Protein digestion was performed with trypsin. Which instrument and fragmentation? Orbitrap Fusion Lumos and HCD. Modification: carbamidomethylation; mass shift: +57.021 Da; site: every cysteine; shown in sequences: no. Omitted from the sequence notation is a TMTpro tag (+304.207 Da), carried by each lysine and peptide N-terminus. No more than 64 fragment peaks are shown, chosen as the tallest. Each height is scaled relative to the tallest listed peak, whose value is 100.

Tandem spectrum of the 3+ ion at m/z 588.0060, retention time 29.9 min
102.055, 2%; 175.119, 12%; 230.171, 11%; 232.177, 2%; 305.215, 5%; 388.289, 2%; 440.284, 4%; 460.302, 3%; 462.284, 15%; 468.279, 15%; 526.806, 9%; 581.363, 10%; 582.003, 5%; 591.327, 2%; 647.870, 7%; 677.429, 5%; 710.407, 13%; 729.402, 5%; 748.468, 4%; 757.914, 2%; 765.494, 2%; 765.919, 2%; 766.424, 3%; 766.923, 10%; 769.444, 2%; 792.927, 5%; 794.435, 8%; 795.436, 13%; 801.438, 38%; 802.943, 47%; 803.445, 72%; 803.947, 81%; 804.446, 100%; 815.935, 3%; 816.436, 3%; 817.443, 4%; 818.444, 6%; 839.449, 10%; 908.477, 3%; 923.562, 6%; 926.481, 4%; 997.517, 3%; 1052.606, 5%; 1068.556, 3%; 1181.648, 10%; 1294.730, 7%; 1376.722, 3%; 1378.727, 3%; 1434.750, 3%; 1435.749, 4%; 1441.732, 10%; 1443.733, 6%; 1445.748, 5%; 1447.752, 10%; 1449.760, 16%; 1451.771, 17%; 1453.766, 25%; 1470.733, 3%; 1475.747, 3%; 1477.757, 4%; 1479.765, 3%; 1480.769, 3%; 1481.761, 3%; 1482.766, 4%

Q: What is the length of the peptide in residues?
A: 10 residues long.

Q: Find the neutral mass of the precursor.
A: 1760.996 Da, from (m/z − 1.00728) × 3.

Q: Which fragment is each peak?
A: 175.119 (y1 +R), 765.494 (y4 +ASK), 923.562 (y6 +SA), 462.284 (y6++), 1052.606 (y7 +E), 526.806 (y7++), 1181.648 (y8 +E), 591.327 (y8++), 1294.730 (y9 +I), 647.870 (y9++), 468.279 (b1 +Y), 581.363 (b2 +I), 710.407 (b3 +E), 839.449 (b4 +E), 926.481 (b5 +S), 997.517 (b6 +A), 1068.556 (b7 +A), 677.429 (y3-NH3), 748.468 (y4-NH3), 908.477 (b5-H2O), 440.284 (a1), 582.003 (p-H2O+++), 102.055 (Imm-E), 305.215 (intact tag)

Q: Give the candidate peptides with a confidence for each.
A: YIEESAASKR [0.99]

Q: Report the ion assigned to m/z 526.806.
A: The ion y7++ gives the peak at m/z 526.806; it corresponds to the last 7 residues (ESAASKR), charge 2+.

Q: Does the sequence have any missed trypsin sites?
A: 1 found, after K9.

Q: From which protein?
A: Mitochondrial proton/calcium exchanger protein (Letm1, Q9Z2I0), residues 597 to 606.